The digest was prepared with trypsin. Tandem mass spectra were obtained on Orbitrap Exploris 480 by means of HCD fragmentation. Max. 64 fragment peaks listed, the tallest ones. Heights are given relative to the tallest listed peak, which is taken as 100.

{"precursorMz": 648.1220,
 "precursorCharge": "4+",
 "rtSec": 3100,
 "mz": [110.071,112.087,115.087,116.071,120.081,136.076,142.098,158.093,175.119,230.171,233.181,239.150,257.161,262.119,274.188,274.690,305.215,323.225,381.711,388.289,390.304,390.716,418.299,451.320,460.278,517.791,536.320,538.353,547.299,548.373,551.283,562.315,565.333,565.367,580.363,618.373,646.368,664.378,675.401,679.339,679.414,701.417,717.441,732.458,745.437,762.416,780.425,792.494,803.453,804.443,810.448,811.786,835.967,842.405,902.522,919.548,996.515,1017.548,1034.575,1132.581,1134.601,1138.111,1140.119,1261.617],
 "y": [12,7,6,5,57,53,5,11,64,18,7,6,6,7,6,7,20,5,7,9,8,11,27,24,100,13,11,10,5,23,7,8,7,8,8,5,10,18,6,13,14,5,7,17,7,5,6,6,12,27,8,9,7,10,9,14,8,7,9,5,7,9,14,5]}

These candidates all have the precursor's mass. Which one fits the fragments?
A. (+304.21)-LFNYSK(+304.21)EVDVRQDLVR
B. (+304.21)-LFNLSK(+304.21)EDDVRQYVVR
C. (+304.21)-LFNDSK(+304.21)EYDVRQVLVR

B, that is, (+304.21)-LFNLSK(+304.21)EDDVRQYVVR. Matched b and y ions: 6 for A, 13 for B and 6 for C.

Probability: 99%
Peak annotations: {"imm. R-NH3": 112.087, "imm. F": 120.081, "imm. Y": 136.076, "y1-NH3": 158.093, "y1": 175.119, "y2-NH3": 257.161, "internal FN": 262.119, "y2": 274.188, "cleaved tag": 305.215, "a1": 390.304, "b1": 418.299, "y7(2+)": 460.278, "y8(2+)": 517.791, "y4": 536.320, "internal VRQY": 547.299, "b2": 565.367, "y5": 664.378, "b3": 679.414, "b4": 792.494, "y6-NH3": 803.453, "b9(2+)": 835.967, "y7-NH3": 902.522, "y7": 919.548, "y8-NH3": 1017.548, "y8": 1034.575, "y9-NH3": 1132.581, "y10-NH3": 1261.617}